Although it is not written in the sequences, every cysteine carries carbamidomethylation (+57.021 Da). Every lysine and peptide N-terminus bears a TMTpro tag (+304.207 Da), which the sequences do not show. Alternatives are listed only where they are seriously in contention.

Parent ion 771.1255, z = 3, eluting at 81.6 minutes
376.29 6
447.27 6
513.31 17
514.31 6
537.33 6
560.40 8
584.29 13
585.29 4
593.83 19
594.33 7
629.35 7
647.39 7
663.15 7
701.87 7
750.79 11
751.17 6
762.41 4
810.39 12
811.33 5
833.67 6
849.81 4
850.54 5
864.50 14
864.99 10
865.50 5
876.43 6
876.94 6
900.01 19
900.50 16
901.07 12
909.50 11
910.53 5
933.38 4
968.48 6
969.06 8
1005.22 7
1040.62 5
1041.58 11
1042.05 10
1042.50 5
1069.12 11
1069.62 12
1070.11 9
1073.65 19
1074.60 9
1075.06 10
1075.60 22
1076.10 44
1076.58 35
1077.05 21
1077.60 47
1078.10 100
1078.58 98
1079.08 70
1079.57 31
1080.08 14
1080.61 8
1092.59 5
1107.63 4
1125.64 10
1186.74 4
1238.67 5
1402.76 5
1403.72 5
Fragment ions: y4 at 513.31; y5 at 584.29; y7 at 1073.65; y7++ at 537.33; y8 at 1186.74; y8++ at 593.83; y10 at 1402.76; y10++ at 701.87; y13++ at 876.43; y15++ at 969.06; b1 at 376.29; b2 at 447.27; b3 at 560.40; b4 at 647.39; b5 at 810.39; b6 at 909.50; b8 at 1125.64; b9 at 1238.67; b11++ at 864.50; b12++ at 900.01; b14++ at 1005.22; b15++ at 1069.62; b4-H2O at 629.35; b8-H2O at 1107.63; y4 M+1 at 514.31; y5 M+1 at 585.29; b5 M+1 at 811.33; b6 M+1 at 910.53; y7 M+1 at 1074.60; y10 M+1 at 1403.72
Candidate sequences:
* AALSYVSEIGKAPLQR, 99%
Chemical formula: C92[13C]14H177N23[15N]4O29; Theoretical neutral mass: 2310.3557 Da; Error: -0.4 ppm; Order taken from the database: S7-E8, G10-K11, P13-L14

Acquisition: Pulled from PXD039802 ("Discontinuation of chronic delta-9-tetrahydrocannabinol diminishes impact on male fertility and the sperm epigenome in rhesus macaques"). Biological source: Macaca mulatta. Experimental condition: run type: fraction series; material: seminal fluid; mixed conditions: pre-THC, moderate THC, heavy THC and post-discontinuation samples plus pooled reference. The digestion used trypsin. Acquired on Orbitrap Fusion. The fragment scans are low resolution (about ±0.5 m/z).